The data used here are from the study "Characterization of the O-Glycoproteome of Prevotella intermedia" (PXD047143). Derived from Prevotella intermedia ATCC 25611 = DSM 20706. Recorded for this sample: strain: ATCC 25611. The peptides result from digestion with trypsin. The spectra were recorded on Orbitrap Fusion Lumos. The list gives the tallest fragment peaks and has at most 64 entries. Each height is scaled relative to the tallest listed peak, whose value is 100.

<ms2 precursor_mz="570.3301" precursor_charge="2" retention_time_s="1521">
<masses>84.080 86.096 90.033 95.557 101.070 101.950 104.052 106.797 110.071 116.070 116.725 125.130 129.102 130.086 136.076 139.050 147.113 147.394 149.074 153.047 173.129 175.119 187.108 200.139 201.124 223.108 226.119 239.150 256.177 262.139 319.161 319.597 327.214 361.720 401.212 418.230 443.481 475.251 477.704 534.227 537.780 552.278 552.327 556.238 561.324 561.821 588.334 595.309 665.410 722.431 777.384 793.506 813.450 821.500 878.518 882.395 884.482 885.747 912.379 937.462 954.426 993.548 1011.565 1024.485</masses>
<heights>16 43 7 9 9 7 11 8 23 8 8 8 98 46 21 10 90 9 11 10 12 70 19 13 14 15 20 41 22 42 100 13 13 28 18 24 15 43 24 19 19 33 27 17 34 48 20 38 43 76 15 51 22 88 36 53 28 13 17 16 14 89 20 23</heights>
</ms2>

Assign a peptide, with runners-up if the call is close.
* VRAPQLGVGDK, secure, 99%

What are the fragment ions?
84.080: imm K-17; 86.096: imm L/I; 101.070: imm Q; 129.102: y1-18; 130.086: y1-17; 147.113: y1; 226.119: int PQ; 239.150: b2-17; 256.177: b2; 262.139: y2; 319.161: y3; 327.214: b3; 361.720: b7^2; 418.230: y4; 475.251: y5; 552.327: b5; 561.324: prec-18^2; 561.821: prec-17^2; 588.334: y6; 665.410: b6; 722.431: b7; 793.506: a8; 813.450: y8; 821.500: b8; 878.518: b9; 884.482: y9; 993.548: b10

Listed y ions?
y1, y2, y3, y4, y5, y6, y8 and y9.

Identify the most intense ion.
mz=319.161; ion=y3; description=the last 3 residues (GDK), charge 1+

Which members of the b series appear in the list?
b2, b3, b5, b6, b7, b8, b9 and b10.